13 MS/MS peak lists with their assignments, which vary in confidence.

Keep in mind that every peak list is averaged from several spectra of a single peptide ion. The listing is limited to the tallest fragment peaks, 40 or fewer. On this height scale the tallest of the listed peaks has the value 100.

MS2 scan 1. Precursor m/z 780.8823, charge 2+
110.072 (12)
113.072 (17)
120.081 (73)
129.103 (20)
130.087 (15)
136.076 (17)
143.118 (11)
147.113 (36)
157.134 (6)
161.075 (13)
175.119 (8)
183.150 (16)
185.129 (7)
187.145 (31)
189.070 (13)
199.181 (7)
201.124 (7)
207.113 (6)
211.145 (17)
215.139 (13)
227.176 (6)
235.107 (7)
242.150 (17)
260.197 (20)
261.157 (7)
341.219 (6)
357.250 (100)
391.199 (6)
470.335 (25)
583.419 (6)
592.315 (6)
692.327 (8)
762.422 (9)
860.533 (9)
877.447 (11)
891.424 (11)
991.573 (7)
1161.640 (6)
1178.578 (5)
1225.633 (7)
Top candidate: AVGIDDVAQADEMVK (probable, 90%)
Monoisotopic mass: 1559.7501 Da; Share of listed intensity explained: 17%
Marked peaks: y1 = 147.11, y6 = 692.33, y8 = 891.42, b4 = 341.22, y1-H2O = 129.10, y1-NH3 = 130.09, a2 = 143.12
Probable co-eluting peptide: GMFSM[+15.9949]MNYLLPLK (2+), giving b2 = 189.07, y2 = 260.20, y3 = 357.25, y4 = 470.34, y5 = 583.42, y7 = 860.53, y8 = 991.57, y10 = 1225.63

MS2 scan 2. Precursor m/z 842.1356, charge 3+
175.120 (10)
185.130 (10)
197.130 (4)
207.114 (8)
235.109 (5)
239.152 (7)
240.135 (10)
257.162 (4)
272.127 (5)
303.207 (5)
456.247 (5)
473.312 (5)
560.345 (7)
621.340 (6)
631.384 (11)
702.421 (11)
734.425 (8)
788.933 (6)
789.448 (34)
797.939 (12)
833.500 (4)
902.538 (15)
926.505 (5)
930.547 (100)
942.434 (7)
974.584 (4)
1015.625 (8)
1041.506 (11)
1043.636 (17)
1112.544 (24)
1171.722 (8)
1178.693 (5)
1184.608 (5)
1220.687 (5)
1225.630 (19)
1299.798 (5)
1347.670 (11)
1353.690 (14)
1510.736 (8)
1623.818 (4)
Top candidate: AYDQVLHDVAIQKLPVLFAIDR (secure, 99%)
Monoisotopic mass: 2523.3849 Da; Share of listed intensity explained: 64%
Marked peaks: y1 = 175.12, y5 = 621.34, y6 = 734.43, y7 = 833.50, y8 = 930.55, y9 = 1043.64, y10 = 1171.72, y11 = 1299.80, y17^2 = 974.58, b2 = 235.11, b8 = 942.43, b9 = 1041.51, b10 = 1112.54, b11 = 1225.63, b12 = 1353.69, b14^2 = 797.94, b14-H2O^2 = 788.93, a2 = 207.11, internal AI = 185.13, internal PV = 197.13, internal QK = 257.16, internal DQVL = 456.25

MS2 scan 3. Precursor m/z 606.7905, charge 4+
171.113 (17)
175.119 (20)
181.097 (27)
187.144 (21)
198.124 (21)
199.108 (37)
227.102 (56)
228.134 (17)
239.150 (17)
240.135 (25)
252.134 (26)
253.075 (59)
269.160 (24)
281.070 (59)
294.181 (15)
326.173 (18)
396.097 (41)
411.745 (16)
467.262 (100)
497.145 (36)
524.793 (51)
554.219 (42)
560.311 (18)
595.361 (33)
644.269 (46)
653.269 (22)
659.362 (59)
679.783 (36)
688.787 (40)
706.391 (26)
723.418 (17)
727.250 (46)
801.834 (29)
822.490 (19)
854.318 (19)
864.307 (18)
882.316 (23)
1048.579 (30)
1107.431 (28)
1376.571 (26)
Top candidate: C[+39.9949]HDTFTHPQPTAPEVQKPTLH (secure, 99%)
Monoisotopic mass: 2423.1328 Da; Share of listed intensity explained: 89%
Marked peaks: y2 = 269.16, y4 = 467.26, y5 = 595.36, y6 = 723.42, y7 = 822.49, y7^2 = 411.75, y9 = 1048.58, y9^2 = 524.79, y10^2 = 560.31, y12^2 = 659.36, b2 = 281.07, b3 = 396.10, b4 = 497.15, b7 = 882.32, b9 = 1107.43, b9^2 = 554.22, b11^2 = 653.27, b12 = 1376.57, b12^2 = 688.79, b14^2 = 801.83, y6-NH3 = 706.39, b6-H2O = 727.25, b7-H2O = 864.31, b11-H2O^2 = 644.27, b12-H2O^2 = 679.78, a2 = 253.08, a7 = 854.32, internal PT-CO = 171.11, internal PT-H2O = 181.10, internal PT = 199.11, internal PE = 227.10, internal VQ = 228.13, internal PEV = 326.17

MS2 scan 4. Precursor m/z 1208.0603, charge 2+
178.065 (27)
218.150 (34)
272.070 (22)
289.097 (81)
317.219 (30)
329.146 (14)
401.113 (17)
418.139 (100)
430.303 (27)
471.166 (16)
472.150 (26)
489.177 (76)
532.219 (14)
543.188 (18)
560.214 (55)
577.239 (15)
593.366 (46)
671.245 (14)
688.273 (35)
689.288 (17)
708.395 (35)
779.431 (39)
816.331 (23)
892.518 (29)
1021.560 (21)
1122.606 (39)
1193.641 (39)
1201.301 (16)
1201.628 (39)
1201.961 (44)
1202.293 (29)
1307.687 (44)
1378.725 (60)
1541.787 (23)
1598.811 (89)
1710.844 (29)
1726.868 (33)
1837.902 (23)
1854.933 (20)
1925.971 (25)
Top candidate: C[+57.0215]QEAAQQ[+0.9840]GYANATELADYLVAK (uncertain, 55%) or C[+57.0215]QEAAQ[+0.9840]QGYANATELADYLVAK (uncertain, 40%)
Too few site-determining ions to place the modification firmly.
Marked peaks for the first candidate: y2 = 218.15, y3 = 317.22, y4 = 430.30, y5 = 593.37, y6 = 708.40, y7 = 779.43, y8 = 892.52, y9 = 1021.56, y10 = 1122.61, y11 = 1193.64, y12 = 1307.69, y13 = 1378.73, y14 = 1541.79, y15 = 1598.81, b2 = 289.10, b3 = 418.14, b4 = 489.18, b5 = 560.21, b6 = 688.27, y17-H2O = 1837.90, b2-NH3 = 272.07, b3-NH3 = 401.11, b4-H2O = 471.17, b4-NH3 = 472.15, b5-NH3 = 543.19, b6-NH3 = 671.25, a5 = 532.22, internal QEA = 329.15, b6 iso1 = 689.29

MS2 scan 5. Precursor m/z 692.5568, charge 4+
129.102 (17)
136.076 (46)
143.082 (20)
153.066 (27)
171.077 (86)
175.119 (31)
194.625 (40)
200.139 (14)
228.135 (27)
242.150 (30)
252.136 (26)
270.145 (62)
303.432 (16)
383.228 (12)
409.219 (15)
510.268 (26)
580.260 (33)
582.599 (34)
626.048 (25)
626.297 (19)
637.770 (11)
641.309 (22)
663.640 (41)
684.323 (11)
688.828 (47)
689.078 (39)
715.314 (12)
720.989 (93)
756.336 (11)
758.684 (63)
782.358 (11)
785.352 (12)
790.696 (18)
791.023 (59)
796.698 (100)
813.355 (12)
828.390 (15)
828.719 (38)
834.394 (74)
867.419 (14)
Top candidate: AVGLHYFSKGN[+0.9840]GEDSYGGNGDMTYAR (favoured, 75%) or AVGLHYFSKGNGEDSYGGN[+0.9840]GDMTYAR (outside chance, 15%)
Too few site-determining ions to place the modification firmly.
Marked peaks for the first candidate: y1 = 175.12, y3 = 409.22, y4 = 510.27, y5 = 641.31, y6 = 756.34, y7 = 813.36, b3 = 228.14, b15^2 = 782.36, a3 = 200.14, Y immonium = 136.08

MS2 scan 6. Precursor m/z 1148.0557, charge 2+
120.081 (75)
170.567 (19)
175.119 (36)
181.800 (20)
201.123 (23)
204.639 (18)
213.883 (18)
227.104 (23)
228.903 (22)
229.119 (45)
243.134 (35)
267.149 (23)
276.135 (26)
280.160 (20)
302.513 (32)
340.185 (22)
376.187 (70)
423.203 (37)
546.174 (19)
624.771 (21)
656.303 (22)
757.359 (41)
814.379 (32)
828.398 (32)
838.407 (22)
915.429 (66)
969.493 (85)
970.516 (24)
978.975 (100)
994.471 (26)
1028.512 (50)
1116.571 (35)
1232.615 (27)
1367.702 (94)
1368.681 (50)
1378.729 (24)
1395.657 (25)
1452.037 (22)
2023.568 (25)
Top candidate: DIFFQYNPEIISATGNNSHK (probable, 90%)
Monoisotopic mass: 2294.0968 Da; Share of listed intensity explained: 49%
Marked peaks: y7 = 757.36, y8 = 828.40, y9 = 915.43, y10 = 1028.51, y13 = 1367.70, b2 = 229.12, b3 = 376.19, b6 = 814.38, y2-NH3 = 267.15, a2 = 201.12, internal PE = 227.10, internal EI = 243.13, internal FQ = 276.14, internal PEI = 340.19, internal FFQ = 423.20, F immonium = 120.08

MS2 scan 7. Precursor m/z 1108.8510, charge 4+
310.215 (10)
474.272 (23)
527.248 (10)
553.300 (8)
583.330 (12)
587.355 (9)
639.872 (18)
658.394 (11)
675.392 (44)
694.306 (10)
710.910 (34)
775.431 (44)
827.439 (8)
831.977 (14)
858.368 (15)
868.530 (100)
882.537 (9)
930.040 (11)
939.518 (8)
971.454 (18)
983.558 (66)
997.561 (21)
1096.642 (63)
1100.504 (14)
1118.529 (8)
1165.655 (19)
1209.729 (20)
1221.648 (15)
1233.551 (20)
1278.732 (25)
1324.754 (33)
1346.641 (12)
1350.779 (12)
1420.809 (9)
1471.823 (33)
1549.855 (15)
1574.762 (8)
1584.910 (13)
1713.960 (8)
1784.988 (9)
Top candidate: AVLLDEKIDPALAAEILTLPSVN[+0.9840]EMAELFDIIDPIAIAEVR (secure, 99%)
Monoisotopic mass: 4431.3750 Da; Share of listed intensity explained: 80%
Marked peaks: y4 = 474.27, y5 = 587.36, y6 = 658.39, y8 = 868.53, y9 = 983.56, y10 = 1096.64, y11 = 1209.73, y12 = 1324.75, y13 = 1471.82, y14 = 1584.91, y15 = 1713.96, y16 = 1784.99, b8 = 882.54, b9 = 997.56, b11 = 1165.66, b11^2 = 583.33, b12 = 1278.73, b12^2 = 639.87, b13^2 = 675.39, b14 = 1420.81, b14^2 = 710.91, b15 = 1549.86, b15^2 = 775.43, b16^2 = 831.98, b18-H2O^2 = 930.04, internal PALAAE = 553.30

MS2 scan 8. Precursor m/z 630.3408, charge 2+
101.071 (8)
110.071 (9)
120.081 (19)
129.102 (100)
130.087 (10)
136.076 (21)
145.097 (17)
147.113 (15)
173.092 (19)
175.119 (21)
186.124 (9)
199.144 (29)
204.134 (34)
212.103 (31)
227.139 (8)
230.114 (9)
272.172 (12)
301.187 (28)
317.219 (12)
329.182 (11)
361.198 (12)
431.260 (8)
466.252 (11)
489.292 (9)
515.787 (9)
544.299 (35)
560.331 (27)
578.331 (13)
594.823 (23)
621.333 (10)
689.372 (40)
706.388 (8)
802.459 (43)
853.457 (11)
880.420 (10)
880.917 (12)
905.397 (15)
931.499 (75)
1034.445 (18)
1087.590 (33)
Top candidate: ATGVELEAKWR (secure, 99%)
Monoisotopic mass: 1258.6670 Da; Share of listed intensity explained: 55%
Marked peaks: y1 = 175.12, y2 = 361.20, y3 = 489.29, y4 = 560.33, y5 = 689.37, y6 = 802.46, y7 = 931.50, y7^2 = 466.25, y8^2 = 515.79, y9 = 1087.59, y9^2 = 544.30, y10^2 = 594.82, b2 = 173.09, b3 = 230.11, b4 = 329.18, b3-H2O = 212.10, a2 = 145.10, a4 = 301.19, p-H2O^2 = 621.33

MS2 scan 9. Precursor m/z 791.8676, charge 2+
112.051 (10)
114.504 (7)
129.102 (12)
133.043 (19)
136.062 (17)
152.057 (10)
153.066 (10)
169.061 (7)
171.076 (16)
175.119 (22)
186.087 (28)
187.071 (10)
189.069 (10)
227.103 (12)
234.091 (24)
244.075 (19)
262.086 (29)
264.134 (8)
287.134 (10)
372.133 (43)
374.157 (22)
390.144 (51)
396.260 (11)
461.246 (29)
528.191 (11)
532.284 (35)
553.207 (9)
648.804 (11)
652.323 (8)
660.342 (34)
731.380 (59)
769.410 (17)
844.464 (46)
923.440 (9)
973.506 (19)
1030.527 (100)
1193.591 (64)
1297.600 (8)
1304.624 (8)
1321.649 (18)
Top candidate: C[+57.0215]TQYGELAQAGTQR (secure, 99%)
Monoisotopic mass: 1581.7206 Da; Share of listed intensity explained: 75%
Marked peaks: y1 = 175.12, y4 = 461.25, y5 = 532.28, y6 = 660.34, y7 = 731.38, y8 = 844.46, y9 = 973.51, y10 = 1030.53, y11 = 1193.59, y12 = 1321.65, b2 = 262.09, b3 = 390.14, b4 = 553.21, y12-NH3 = 1304.62, y12-H2O^2 = 652.32, b2-H2O = 244.08, b3-H2O = 372.13, a1 = 133.04, a2 = 234.09, internal GE-H2O = 169.06, internal GE = 187.07, internal GTQ = 287.13

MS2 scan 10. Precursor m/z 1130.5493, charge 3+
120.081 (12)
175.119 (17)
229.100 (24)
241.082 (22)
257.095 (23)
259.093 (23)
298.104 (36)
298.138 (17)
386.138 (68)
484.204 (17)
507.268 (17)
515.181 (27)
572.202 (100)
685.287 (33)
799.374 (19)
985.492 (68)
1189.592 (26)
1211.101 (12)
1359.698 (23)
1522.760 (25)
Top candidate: C[+39.9949]LEEGIIATPAEADMALVYGLGFPPFHGGAFR (probable, 90%)
Monoisotopic mass: 3388.6261 Da; Share of listed intensity explained: 89%
Marked peaks: y1 = 175.12, y5 = 507.27, y9 = 985.49, y11 = 1189.59, y13 = 1359.70, y14 = 1522.76, b2 = 257.10, b3 = 386.14, b4 = 515.18, b5 = 572.20, b6 = 685.29, a2 = 229.10, internal EE-H2O = 241.08, internal EE = 259.09, internal PAE = 298.14, internal PAEAD = 484.20, F immonium = 120.08

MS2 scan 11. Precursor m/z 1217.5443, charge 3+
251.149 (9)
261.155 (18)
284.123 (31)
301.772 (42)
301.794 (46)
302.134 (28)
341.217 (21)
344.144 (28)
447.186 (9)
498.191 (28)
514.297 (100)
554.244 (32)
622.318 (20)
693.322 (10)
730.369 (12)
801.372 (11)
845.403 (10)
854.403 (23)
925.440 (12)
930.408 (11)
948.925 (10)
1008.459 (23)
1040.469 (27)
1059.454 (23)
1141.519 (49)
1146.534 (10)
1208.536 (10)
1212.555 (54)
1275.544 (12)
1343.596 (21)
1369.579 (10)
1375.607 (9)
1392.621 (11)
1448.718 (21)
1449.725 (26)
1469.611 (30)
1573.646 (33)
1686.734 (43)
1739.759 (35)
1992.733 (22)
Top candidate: DLN[+0.9840]NESTPM[+15.9949]AFENIKQVIDDM[+15.9949]ATDATMFDVNK (uncertain, 45%) or DLN[+0.9840]NESTP[+15.9949]M[+15.9949]AFENIKQVIDDMATDATMFDVNK (outside chance, 35%)
Too few site-determining ions to place the modification firmly.
Marked peaks for the first candidate: y2 = 261.16, y5 = 622.32, y7 = 854.40, y8 = 925.44, y9 = 1040.47, y10 = 1141.52, y11 = 1212.56, b3 = 344.14, b30-H2O^2 = 1686.73, internal QVI = 341.22

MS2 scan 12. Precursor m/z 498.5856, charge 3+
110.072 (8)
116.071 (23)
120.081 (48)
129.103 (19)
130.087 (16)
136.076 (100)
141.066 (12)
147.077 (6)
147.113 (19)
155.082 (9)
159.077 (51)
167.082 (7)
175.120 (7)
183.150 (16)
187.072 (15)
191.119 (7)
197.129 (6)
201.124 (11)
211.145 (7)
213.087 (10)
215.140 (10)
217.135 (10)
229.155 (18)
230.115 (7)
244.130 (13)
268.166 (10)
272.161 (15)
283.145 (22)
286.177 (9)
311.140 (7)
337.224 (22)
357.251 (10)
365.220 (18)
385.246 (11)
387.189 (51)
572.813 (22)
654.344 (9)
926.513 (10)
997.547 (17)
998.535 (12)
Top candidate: DAYFAAFREYLK (probable, 90%)
Monoisotopic mass: 1492.7351 Da; Share of listed intensity explained: 53%
Marked peaks: y1 = 147.11, y7 = 926.51, y8 = 997.55, y9^2 = 572.81, y10^2 = 654.34, b2 = 187.07, y1-H2O = 129.10, y1-NH3 = 130.09, a2 = 159.08, internal YF-CO = 283.15, internal YF = 311.14, F immonium = 120.08, Y immonium = 136.08, y8 iso1 = 998.54

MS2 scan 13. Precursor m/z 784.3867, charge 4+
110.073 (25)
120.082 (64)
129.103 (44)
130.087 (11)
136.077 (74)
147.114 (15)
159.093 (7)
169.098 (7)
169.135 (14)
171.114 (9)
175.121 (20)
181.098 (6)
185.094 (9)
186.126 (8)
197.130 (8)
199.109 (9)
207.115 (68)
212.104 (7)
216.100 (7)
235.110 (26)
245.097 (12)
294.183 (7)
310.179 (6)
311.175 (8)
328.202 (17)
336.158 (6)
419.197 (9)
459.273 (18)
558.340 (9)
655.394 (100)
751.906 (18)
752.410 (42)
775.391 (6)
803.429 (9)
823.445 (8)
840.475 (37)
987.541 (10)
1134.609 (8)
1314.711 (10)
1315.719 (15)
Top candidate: AYTTFSQTKN[+0.9840]DQLKEPM[+15.9949]FFGQPVNVAR (probable, 90%)
Monoisotopic mass: 3133.5179 Da; Share of listed intensity explained: 70%
Marked peaks: y1 = 175.12, y4 = 459.27, y5 = 558.34, y6 = 655.39, y6^2 = 328.20, y8 = 840.48, y9 = 987.54, y10 = 1134.61, b2 = 235.11, b3 = 336.16, y8-NH3 = 823.45, y12-CH4SO = 1314.71, b4-H2O = 419.20, a2 = 207.12, internal PV-CO = 169.14, internal VA = 171.11, internal PV = 197.13, internal SQ = 216.10, internal PM[+15.9949] = 245.10, internal PVN = 311.18, F immonium = 120.08, Y immonium = 136.08, y12-CH4SO iso1 = 1315.72

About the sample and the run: Sample from Escherichia coli. The experiment used HCD for fragmentation.